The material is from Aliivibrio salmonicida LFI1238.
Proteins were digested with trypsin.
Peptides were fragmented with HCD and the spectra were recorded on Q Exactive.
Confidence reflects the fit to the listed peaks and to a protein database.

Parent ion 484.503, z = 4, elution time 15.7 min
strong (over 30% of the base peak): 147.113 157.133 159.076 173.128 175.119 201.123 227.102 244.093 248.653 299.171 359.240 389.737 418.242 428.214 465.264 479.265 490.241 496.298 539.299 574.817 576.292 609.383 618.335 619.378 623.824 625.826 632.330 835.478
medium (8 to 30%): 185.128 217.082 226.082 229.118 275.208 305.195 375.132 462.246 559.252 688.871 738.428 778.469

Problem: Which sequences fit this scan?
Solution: LANEMLDASENKGTSVKK - 99%

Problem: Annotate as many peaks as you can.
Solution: y1 = 147.11, y2 = 275.21, y6 = 619.38, y10^2 = 539.30, y11^2 = 574.82, y12^2 = 632.33, y13^2 = 688.87, b2 = 185.13, b3 = 299.17, b4 = 428.21, b5 = 559.25, a2 = 157.13, internal-NEM = 375.13
Probably mixed in: RGFEKPEIHAIR, charge 3, m/z 484.94; its peaks: y1 = 175.12, y3 = 359.24, b4 = 490.24, y4 = 496.30, y5 = 609.38, b5 = 618.34, y6 = 738.43, y7 = 835.48